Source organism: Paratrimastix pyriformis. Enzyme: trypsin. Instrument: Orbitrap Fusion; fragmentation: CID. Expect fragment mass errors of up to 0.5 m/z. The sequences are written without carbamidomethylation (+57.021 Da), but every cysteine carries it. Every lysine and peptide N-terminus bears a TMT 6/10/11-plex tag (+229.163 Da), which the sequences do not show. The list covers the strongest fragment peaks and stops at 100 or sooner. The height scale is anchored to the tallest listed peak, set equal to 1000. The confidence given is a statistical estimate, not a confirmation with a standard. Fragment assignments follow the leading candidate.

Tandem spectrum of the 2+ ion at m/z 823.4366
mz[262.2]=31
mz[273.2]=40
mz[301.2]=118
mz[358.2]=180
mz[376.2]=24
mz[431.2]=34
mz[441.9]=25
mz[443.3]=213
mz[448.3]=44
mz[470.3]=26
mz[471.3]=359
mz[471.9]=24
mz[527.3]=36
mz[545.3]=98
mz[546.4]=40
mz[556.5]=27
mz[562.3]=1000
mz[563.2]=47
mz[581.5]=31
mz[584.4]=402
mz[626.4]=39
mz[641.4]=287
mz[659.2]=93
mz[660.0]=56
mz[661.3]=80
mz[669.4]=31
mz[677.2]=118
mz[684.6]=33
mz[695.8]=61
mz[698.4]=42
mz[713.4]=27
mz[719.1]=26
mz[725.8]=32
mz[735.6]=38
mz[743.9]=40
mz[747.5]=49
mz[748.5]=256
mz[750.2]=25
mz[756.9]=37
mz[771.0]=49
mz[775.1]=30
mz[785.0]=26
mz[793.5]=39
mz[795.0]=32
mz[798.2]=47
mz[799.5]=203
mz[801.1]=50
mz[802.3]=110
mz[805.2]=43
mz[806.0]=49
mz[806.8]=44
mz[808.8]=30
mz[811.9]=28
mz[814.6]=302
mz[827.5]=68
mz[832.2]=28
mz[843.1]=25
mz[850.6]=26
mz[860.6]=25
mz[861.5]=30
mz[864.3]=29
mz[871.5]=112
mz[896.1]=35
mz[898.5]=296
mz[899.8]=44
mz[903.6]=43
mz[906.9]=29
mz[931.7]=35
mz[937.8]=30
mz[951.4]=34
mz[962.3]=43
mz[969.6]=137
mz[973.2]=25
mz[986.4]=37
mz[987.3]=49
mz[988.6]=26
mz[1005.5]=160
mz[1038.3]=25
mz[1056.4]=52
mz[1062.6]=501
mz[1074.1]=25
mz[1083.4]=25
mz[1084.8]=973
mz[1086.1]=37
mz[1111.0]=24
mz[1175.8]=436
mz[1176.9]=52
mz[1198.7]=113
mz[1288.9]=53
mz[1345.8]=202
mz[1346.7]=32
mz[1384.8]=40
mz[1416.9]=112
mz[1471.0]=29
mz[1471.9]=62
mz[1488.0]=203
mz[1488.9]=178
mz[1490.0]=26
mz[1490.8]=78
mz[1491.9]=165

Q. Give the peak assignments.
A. 262.2 y_2 | 448.3 y_3 | 562.3 y_4 | 677.2 y_5 | 748.5 y_6 | 1005.5 y_8 | 1062.6 y_9 | 1175.8 y_10 | 1345.8 y_12 | 301.2 b_1 | 358.2 b_2 | 471.3 b_3 | 584.4 b_4 | 641.4 b_5 | 827.5 b_6 | 898.5 b_7 | 969.6 b_8 | 1084.8 b_9 | 1198.7 b_10 | 1384.8 b_11 | 1471.9 b_12 | 431.2 y_3-NH3 | 545.3 y_4-NH3 | 659.2 y_5-H2O | 802.3 y_7-NH3 | 273.2 a_1 | 443.3 a_3 | 799.5 a_6 | 814.6 prec-H2O^2+ | 546.4 y_4-NH3 isotope | 563.2 y_4 isotope | 1176.9 y_10 isotope | 1346.7 y_12 isotope

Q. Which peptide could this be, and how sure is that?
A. AGILGWAADNWSR
Estimated probability: 99%

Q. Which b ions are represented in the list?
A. b1, b2, b3, b4, b5, b6, b7, b8, b9, b10, b11 and b12.

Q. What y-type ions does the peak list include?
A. y2, y3, y4, y5, y6, y8, y9, y10 and y12.

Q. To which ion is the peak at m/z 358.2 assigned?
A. Ion b_2 is the peak at m/z 358.2: the first 2 residues (AG), charge 1+.